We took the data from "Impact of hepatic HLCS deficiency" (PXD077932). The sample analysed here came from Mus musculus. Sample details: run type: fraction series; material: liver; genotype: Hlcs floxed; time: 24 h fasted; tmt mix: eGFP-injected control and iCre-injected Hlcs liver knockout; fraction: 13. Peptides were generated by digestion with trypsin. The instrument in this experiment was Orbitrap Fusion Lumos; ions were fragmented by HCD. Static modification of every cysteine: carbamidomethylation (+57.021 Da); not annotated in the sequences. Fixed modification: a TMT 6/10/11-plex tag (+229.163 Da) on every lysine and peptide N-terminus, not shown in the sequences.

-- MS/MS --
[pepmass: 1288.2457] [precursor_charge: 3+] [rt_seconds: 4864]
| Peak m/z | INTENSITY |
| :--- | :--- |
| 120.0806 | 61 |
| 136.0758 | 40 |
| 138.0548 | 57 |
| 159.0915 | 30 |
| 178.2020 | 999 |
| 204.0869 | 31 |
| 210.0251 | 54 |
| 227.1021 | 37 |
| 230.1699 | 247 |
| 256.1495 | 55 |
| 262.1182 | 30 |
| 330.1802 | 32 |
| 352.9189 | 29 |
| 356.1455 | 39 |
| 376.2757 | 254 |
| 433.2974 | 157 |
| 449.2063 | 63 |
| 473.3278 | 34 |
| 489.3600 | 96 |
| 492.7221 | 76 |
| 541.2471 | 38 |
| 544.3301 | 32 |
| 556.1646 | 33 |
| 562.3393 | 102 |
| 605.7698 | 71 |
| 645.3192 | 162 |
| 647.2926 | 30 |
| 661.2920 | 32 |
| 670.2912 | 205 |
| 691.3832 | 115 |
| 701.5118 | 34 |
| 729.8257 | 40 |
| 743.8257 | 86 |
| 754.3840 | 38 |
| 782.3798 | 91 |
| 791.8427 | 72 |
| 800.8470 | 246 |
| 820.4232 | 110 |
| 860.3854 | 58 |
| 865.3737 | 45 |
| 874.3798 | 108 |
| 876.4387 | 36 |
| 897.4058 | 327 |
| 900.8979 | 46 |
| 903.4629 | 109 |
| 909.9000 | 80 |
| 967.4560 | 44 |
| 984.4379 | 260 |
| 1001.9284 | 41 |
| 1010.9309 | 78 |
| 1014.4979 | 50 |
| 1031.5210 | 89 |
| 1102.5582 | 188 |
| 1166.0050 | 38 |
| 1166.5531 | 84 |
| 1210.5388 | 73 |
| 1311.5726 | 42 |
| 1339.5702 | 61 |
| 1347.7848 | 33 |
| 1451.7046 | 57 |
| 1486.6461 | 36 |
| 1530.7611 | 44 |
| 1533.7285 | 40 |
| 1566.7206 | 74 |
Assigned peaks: {"376.2757": "y1", "433.2974": "y2", "562.3393": "y3", "691.3832": "y4", "820.4232": "y5", "967.4560": "y6", "1166.5531": "y8", "645.3192": "b3", "782.3798": "b4", "897.4058": "b5", "449.2063": "b5^2+", "984.4379": "b6", "492.7221": "b6^2+", "541.2471": "b7^2+", "1210.5388": "b8", "605.7698": "b8^2+", "1339.5702": "b9", "670.2912": "b9^2+", "1486.6461": "b10", "743.8257": "b10^2+", "800.8470": "b11^2+", "874.3798": "b12^2+", "909.9000": "b13^2+", "1010.9309": "b15^2+", "544.3301": "y3-H2O", "903.4629": "y6-CH4SO", "1031.5210": "y7-CH4SO", "1102.5582": "y8-CH4SO", "1451.7046": "y10-CH4SO", "1566.7206": "y11-CH4SO", "661.2920": "b9-H2O^2+", "791.8427": "b11-H2O^2+", "865.3737": "b12-H2O^2+", "900.8979": "b13-H2O^2+", "1001.9284": "b15-H2O^2+", "1166.0050": "b18-NH3^2+", "754.3840": "a4", "1311.5726": "a9", "227.1021": "internal-PE", "262.1182": "internal-FN", "356.1455": "internal-PEE", "120.0806": "imm(F)", "136.0758": "imm(Y)", "159.0915": "imm(W)", "230.1699": "cleaved tag"}
Peptide call: WNDHDSPEEFNFASDVLDYWAQM[Oxidation]EEEGK, 0.99
Chemical formula: C166[13C]8H242N38[15N]2O58S | Calculated monoisotopic mass: 3861.7146 Da | Bonds covered: 19 of 27 | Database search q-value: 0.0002 | Taxon: Mus musculus | Neutral mass: 3861.715 Da